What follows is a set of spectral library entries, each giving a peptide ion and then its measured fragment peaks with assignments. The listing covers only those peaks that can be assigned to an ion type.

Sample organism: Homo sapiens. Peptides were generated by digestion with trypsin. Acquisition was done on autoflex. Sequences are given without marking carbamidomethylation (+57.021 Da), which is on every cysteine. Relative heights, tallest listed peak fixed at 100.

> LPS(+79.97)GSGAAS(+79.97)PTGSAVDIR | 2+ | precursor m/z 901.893
(288.202 24) (y2)
(378.140 5) (b3)
(403.225 4) (y3)
(502.294 10) (y4)
(504.183 3) (b5-H2O)
(522.191 6) (b5)
(552.272 5) (b7-H3PO4)
(573.332 8) (y5)
(579.212 3) (b6)
(623.321 3) (b8-H3PO4)
(650.252 14) (b7)
(660.367 7) (y6)
(713.317 3) (y15^2)
(717.385 19) (y7)
(721.291 11) (b8)
(747.827 13) (y16-H3PO4^2)
(790.307 33) (b9-H3PO4)
(796.356 15) (y17-H3PO4^2)
(818.430 3) (y8)
(845.334 9) (y17^2)
(852.897 100) (p-H3PO4^2)
(892.881 8) (p-H2O^2)
(893.378 11) (p-NH3^2)
(915.485 39) (y9)
(984.500 4) (y10-H3PO4)
(1055.541 8) (y11-H3PO4)
(1082.485 7) (y10)
(1153.522 4) (y11)
(1224.555 4) (y12)
Est. probability: 0.90
Also possible: LPSGS(+79.97)GAAS(+79.97)PTGSAVDIR, 0.10

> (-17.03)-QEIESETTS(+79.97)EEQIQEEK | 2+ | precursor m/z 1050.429
(243.132 7) (int. EI)
(276.152 6) (y2)
(318.128 5) (int. SET)
(326.167 24) (a3)
(354.164 43) (b3)
(387.184 17) (y3-H2O)
(405.195 35) (y3)
(447.170 11) (int. ESET)
(465.195 6) (b4-H2O)
(483.206 49) (b4)
(515.243 17) (y4-H2O)
(516.230 34) (y4-NH3)
(533.253 100) (y4)
(542.243 8) (a5)
(552.226 19) (b5-H2O)
(570.239 29) (b5)
(646.336 48) (y5)
(652.294 6) (y11-H3PO4^2)
(681.269 33) (b6-H2O)
(699.281 10) (b6)
(701.290 6) (y11^2)
(774.395 31) (y6)
(782.317 27) (b7-H2O)
(800.327 38) (b7)
(883.370 30) (b8-H2O)
(903.437 31) (y7)
(1032.480 13) (y8)
(1101.502 20) (y9-H3PO4)
(1199.474 25) (y9)
(1202.551 21) (y10-H3PO4)
(1300.524 12) (y10)
(1303.600 12) (y11-H3PO4)
(1401.579 19) (y11)
Est. probability: 0.98

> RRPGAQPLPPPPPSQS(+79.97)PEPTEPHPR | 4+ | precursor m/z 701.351
(272.168 6) (y2)
(292.842 11) (b8^3)
(325.192 19) (b9^3)
(333.692 15) (b6^2)
(357.543 8) (b10^3)
(408.211 9) (y7-H2O^2)
(417.214 24) (y7^2)
(422.250 6) (b12^3)
(438.759 46) (b8^2)
(487.286 7) (b9^2)
(506.280 42) (y4)
(530.262 8) (y9^2)
(535.812 9) (b10^2)
(564.772 8) (y10-H3PO4^2)
(584.334 21) (b11^2)
(632.860 13) (b12^2)
(635.326 15) (y5)
(649.350 9) (b6-NH3)
(676.854 25) (p-H3PO4^4)
(677.105 50) (p-H3PO4^4 13C)
(697.096 7) (p-NH3^4)
(715.902 7) (b14-H2O^2)
(724.906 33) (b14^2)
(736.369 20) (y6)
(788.931 33) (b15^2)
(823.446 31) (b16-H3PO4^2)
(823.946 46) (b16-H3PO4^2 13C)
(833.423 100) (y7)
(848.513 7) (a8)
(859.487 13) (b8-NH3)
(876.520 14) (b8)
(914.952 12) (y17-H3PO4^2)
(962.470 11) (y8)
(985.478 10) (b18^2)
(1059.517 17) (y9)
Est. probability: 0.98

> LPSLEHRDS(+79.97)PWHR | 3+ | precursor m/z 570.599
(427.217 7) (int. PSLE)
(500.558 12) (y11^3)
(532.904 100) (y12^3)
(537.944 19) (p-H3PO4^3)
(578.290 6) (y4-NH3)
(585.761 9) (y8^2)
(595.307 21) (y4)
(650.277 18) (y9^2)
(657.823 14) (y10-H3PO4^2)
(701.338 35) (y11-H3PO4^2)
(706.815 25) (y10^2)
(749.863 31) (y12-H3PO4^2)
(750.326 69) (y11^2)
(768.338 7) (b12^2)
(790.345 7) (y12-NH3^2)
(798.856 13) (y12^2)
(1017.501 13) (b9-H3PO4)
Est. probability: 0.99